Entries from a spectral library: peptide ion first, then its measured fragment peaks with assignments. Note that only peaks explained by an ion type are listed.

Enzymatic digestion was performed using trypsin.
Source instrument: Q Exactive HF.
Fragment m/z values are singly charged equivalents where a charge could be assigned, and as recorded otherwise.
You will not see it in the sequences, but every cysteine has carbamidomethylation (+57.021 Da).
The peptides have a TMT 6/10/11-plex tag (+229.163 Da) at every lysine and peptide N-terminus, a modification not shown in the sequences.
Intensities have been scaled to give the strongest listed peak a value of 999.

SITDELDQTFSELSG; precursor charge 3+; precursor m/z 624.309
(120.081 369) = F immonium
(163.071 382) = y2
(183.113 29) = int(LS-H2O)
(189.087 27) = int(TD-CO)
(197.128 55) = int(IT-H2O)
(199.071 120) = int(TD-H2O)
(201.123 71) = int(LS)
(207.113 30) = int(FS-CO)
(212.103 114) = int(QT-H2O)
(215.139 38) = int(IT)
(217.082 152) = int(TD)
(217.097 76) = int(FS-H2O)
(221.128 87) = int(TF-CO)
(227.066 42) = int(DE-H2O)
(229.118 66) = int(LD)
(230.113 31) = int(QT)
(230.170 201) = tag ion
(235.108 50) = int(FS)
(244.093 134) = int(DQ)
(245.077 107) = int(DE)
(249.123 36) = int(TF)
(289.206 42) = a1
(312.155 59) = int(ITD-H2O)
(317.202 233) = b1
(330.166 43) = int(ITD)
(346.139 33) = int(FSE-H2O)
(364.149 24) = int(FSE)
(402.291 54) = a2
(430.286 247) = b2
(513.322 41) = b3-H2O
(531.334 204) = b3
(628.349 31) = b4-H2O
(646.360 999) = b4
(747.408 137) = a5
(757.390 24) = b5-H2O
(775.403 999) = b5
(888.487 199) = b6
(1003.514 330) = b7
(1131.568 45) = b8
(1214.614 26) = b9-H2O
Estimated confidence: confident